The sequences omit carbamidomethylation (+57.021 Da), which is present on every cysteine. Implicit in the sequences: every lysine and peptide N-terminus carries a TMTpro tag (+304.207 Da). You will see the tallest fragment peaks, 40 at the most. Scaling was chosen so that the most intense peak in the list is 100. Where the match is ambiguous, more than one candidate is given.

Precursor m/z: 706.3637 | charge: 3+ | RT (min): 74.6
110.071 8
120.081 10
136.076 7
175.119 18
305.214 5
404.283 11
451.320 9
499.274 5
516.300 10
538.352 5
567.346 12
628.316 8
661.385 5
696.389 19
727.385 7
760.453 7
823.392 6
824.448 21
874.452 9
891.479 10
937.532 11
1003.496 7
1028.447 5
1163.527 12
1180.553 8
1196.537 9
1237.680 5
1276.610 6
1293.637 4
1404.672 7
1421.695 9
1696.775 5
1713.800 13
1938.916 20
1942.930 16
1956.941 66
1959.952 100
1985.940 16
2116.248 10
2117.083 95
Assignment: VYEQLCEFVEANRR, 99%
Modified residues: only the fixed ones
Chemical formula: C86[13C]7H146N24[15N]2O28S
Calculated monoisotopic mass: 2116.0696 Da
Backbone bonds with an ion: 8 of 13
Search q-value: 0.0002
Order taken from the database: C6-E7, F8-E10, A11-R13
Fragment annotation: {"175.119": "y1", "516.300": "y4", "891.479": "y7", "1180.553": "y9", "1293.637": "y10", "1421.695": "y11", "1713.800": "y13", "404.283": "b1", "567.346": "b2", "696.389": "b3", "824.448": "b4", "937.532": "b5", "499.274": "y4-NH3", "628.316": "y5-NH3", "727.385": "y6-NH3", "874.452": "y7-NH3", "1003.496": "y8-NH3", "1163.527": "y9-NH3", "1276.610": "y10-NH3", "1404.672": "y11-NH3", "1696.775": "y13-NH3", "2117.083": "precursor", "120.081": "imm. F", "136.076": "imm. Y", "305.214": "cleaved tag"}

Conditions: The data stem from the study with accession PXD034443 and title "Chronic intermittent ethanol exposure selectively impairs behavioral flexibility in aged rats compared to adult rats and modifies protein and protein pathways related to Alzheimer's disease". Sampled organism(s): Rattus norvegicus. Recorded for this sample: material: hippocampus; time: aged (70 weeks old at start); tmt mix: ethanol gavage and water gavage rats; fraction: 17. Protease: trypsin. Spectra from Q Exactive HF.